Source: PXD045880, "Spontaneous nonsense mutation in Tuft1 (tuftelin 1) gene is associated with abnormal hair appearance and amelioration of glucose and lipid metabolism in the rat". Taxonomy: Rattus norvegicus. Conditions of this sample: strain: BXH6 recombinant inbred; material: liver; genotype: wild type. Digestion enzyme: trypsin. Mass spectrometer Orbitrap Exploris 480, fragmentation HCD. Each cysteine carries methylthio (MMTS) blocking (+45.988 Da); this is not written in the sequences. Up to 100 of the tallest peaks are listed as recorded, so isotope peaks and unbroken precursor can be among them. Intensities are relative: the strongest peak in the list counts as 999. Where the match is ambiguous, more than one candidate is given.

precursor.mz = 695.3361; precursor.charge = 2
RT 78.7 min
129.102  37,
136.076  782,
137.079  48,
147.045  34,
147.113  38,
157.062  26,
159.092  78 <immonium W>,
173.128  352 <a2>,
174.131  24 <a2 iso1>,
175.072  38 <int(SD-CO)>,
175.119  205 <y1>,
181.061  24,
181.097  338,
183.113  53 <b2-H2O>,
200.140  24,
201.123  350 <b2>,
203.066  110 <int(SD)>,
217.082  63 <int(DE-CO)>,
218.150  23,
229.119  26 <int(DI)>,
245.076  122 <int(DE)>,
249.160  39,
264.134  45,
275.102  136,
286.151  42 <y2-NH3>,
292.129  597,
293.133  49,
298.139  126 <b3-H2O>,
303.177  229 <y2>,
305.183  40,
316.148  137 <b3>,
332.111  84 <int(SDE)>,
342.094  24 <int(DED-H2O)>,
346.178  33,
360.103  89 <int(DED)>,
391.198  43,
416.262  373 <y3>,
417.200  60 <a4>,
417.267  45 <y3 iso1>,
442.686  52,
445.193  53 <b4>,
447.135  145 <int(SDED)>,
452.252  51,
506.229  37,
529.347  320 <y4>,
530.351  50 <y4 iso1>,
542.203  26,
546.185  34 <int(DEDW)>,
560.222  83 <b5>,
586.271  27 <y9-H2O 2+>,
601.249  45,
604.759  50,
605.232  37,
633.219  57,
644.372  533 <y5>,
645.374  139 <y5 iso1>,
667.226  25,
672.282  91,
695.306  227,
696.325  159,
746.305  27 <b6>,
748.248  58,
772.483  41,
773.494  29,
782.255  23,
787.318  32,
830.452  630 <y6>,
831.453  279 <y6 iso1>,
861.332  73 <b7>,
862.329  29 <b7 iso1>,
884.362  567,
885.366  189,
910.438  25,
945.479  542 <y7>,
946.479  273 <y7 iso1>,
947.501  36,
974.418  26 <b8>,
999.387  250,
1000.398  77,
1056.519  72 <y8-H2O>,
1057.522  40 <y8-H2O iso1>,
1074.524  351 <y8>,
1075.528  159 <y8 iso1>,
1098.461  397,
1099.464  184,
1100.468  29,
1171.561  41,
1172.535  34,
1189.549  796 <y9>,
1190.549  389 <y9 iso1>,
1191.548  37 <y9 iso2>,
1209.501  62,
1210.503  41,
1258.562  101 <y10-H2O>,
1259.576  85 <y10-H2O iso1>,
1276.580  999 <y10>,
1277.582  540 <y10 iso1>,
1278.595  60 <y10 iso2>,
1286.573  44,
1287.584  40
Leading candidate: ISDEDWDIIQR
Probability: 0.99
Other contenders: none close
Modifications: none
Elemental formula: C60H92N16O22
Calculated mass: 1388.6572 Da
Mass error: +0.3 ppm
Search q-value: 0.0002
Protein's organism: Rattus norvegicus
Precursor neutral mass: 1388.658 Da
Residues the ladder does not order: none
Further peaks fit a co-eluting peptide: YQVDPDACFSAK [z=2] - y1 147.113, y2 218.150, b2 292.129, y3 305.183, b3 391.198, y4 452.252, y5 601.249, y6 672.282, y8 884.362, y9 999.387, y10 1098.461